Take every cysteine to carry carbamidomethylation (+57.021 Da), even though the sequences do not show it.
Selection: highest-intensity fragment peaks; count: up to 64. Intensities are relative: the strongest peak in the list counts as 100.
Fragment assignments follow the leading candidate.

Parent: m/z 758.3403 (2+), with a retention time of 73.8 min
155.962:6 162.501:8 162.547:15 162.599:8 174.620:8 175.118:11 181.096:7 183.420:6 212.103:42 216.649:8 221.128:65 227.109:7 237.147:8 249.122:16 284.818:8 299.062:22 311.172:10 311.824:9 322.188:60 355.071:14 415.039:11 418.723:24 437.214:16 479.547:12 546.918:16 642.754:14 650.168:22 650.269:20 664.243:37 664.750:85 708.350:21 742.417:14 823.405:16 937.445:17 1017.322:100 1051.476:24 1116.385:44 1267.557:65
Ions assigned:
175.118  y1 +R
322.188  y2 +F
437.214  y3 +D
823.405  y7
937.445  y8 +N
1051.476  y9 +N
1267.557  y11 +DT
249.122  b2 +TF
221.128  a2
Best hit: TFDTNNDGTIDFR [99%]
Modified residues: none
Molecular formula: C64H94N18O25
Precursor error: +1.5 ppm
Matched intensity: 32%
Bonds covered: 7 of 12
Measured neutral mass: 1514.666 Da

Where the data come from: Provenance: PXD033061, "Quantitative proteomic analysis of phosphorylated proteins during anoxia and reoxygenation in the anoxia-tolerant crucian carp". The biological source of the sample is Carassius carassius. The protease used was trypsin. Instrument used: Q Exactive.